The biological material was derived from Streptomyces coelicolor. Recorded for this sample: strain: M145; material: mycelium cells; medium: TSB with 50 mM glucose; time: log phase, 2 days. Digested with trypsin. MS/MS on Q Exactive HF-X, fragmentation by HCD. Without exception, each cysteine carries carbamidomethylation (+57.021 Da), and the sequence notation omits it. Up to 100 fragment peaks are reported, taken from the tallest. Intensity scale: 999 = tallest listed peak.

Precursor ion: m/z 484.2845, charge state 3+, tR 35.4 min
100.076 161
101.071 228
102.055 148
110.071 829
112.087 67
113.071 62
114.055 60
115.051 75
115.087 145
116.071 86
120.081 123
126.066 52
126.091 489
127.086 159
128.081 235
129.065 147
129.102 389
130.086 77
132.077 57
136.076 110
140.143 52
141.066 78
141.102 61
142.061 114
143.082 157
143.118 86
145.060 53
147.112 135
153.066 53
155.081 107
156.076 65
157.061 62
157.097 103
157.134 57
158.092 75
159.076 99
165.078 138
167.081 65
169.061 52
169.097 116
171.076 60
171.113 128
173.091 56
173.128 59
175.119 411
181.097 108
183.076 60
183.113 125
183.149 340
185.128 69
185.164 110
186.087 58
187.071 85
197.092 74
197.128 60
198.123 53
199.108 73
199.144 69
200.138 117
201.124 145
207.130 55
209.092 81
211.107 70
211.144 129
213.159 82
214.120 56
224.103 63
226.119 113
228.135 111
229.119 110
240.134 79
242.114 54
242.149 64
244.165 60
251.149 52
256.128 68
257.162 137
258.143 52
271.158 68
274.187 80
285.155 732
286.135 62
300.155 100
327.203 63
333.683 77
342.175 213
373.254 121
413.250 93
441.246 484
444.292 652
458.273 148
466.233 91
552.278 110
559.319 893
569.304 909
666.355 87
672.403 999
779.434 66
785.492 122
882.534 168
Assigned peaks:
y1 +R 175.119
y2 +V 274.187
y3 +V 373.254
y4 +A 444.292
y5 +D 559.319
y6 +L 672.403
y7 +L 785.492
y8 +P 882.534
b2 +NK(ac) 285.155
b2++ 143.082
b3 +G 342.175
b4 +V 441.246
b5 +Q 569.304
b6 +P 666.355
b6++ 333.683
b7 +L 779.434
y1-NH3 158.092
y5-H2O++ 271.158
b5-NH3 552.278
a2 257.162
a4 413.250
GV-CO internal 129.102
GV internal 157.097
DA-CO internal 159.076
AV internal 171.113
PL-CO internal 183.149
DA internal 187.071
QP-CO internal 198.123
VV internal 199.144
K(ac)G-CO internal 200.138
LD-CO internal 201.124
PL internal 211.144
QP internal 226.119
K(ac)G internal 228.135
LD internal 229.119
LDA internal 300.155
K(ac)GV internal 327.203
imm(Q) 101.071
imm(R-NH3) 112.087
imm(K(ac)-NH3) 126.091
imm(K(ac)) 143.118
Hits:
1) NK(ac)GVQPLLDAVVR, probability 95%
2) (ac)-NKGVQPLLDAVVR, probability 5%
Same sequence; the site is what is uncertain.
Calculated monoisotopic mass: 1449.8304 Da | Bonds covered: 11 of 12 | Taxon: Streptomyces coelicolor